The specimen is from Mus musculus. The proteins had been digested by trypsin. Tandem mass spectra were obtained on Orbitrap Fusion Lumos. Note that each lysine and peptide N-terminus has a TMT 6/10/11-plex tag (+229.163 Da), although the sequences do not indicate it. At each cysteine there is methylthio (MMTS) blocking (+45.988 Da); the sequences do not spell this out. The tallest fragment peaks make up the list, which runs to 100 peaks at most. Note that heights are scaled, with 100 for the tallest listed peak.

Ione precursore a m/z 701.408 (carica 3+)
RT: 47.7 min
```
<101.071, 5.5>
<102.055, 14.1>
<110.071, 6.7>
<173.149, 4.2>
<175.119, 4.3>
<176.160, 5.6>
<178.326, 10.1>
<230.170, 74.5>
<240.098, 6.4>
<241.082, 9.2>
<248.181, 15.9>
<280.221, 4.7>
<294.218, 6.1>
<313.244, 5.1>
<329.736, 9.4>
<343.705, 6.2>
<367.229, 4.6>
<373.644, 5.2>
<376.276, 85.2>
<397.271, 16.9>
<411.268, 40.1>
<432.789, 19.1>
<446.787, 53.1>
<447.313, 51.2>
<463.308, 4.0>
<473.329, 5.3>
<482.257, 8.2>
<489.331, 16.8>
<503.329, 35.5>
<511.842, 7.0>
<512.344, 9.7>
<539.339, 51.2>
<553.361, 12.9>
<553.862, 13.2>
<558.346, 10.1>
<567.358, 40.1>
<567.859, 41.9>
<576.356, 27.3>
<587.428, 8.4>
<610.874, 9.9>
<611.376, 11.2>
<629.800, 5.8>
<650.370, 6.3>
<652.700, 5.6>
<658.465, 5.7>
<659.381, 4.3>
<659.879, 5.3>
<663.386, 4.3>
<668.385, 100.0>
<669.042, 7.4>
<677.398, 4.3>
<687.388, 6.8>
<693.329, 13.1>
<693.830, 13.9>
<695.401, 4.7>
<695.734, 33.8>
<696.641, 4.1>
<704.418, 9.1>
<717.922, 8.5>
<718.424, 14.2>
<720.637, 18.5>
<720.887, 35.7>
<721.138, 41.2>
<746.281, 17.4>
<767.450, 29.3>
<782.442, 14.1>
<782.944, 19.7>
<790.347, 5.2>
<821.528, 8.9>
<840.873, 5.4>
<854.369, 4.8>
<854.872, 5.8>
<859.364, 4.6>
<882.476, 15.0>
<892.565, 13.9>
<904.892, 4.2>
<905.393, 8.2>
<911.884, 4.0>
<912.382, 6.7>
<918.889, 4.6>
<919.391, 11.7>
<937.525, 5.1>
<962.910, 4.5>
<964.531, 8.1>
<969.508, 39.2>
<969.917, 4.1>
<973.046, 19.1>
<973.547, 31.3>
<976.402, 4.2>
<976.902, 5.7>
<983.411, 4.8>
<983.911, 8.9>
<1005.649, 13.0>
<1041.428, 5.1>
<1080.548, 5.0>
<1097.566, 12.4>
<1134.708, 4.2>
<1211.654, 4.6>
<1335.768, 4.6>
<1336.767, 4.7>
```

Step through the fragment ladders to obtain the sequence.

For precursor m/z 701.408 and charge 3+: neutral mass 2101.202 Da.

y fragments, read from the C-terminus, starting with one water and one proton (19.018):
y1 376.276: +357.258 = K(+229.16)
y2 539.339: +163.063 = Y
y3 668.385: +129.046 = E
y4 767.450: +99.065 = V
y5 882.476: +115.026 = D
y6 969.508: +87.032 = S
y7 1097.566: +128.058 = Q
Remaining mass between the last y ion and MH+: 1004.64 = an open gap

With a proton (1.007) as the starting point, the b ladder from the N-terminus reads:
b1 587.428: +586.421 = K(+229.16) with the terminal +229.16
b2 658.465: +71.037 = A
b3 821.528: +163.063 = Y
b4 892.565: +71.037 = A
b5 1005.649: +113.084 = L/I
b? 1335.768: +330.119 = an open gap

The match is the peptide KAYALQSDVEYK. Its calculated mass is 2101.203 Da. Caveat: nothing in these steps tells L from I.

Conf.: 0.99
Ion assignments:
101.071  imm. Q
102.055  imm. E
230.170  intact tag
294.218  b1++
329.736  b2++
376.276  y1+
411.268  b3++
446.787  b4++
482.257  y10+++
503.329  b5++
539.339  y2+
567.358  b6++
567.859  b6++ isotope
587.428  b1+
610.874  b7++
611.376  b7++ isotope
650.370  y3-H2O+
658.465  b2+
659.381  b8-H2O++
659.879  b8-NH3++
668.385  y3+
695.401  p-H2O+++
695.734  p-NH3+++
717.922  b9++
718.424  b9++ isotope
767.450  y4+
782.442  b10++
782.944  b10++ isotope
821.528  b3+
882.476  y5+
892.565  b4+
969.508  y6+
1005.649  b5+
1080.548  y7-NH3+
1097.566  y7+
1335.768  b8+
1336.767  b8+ isotope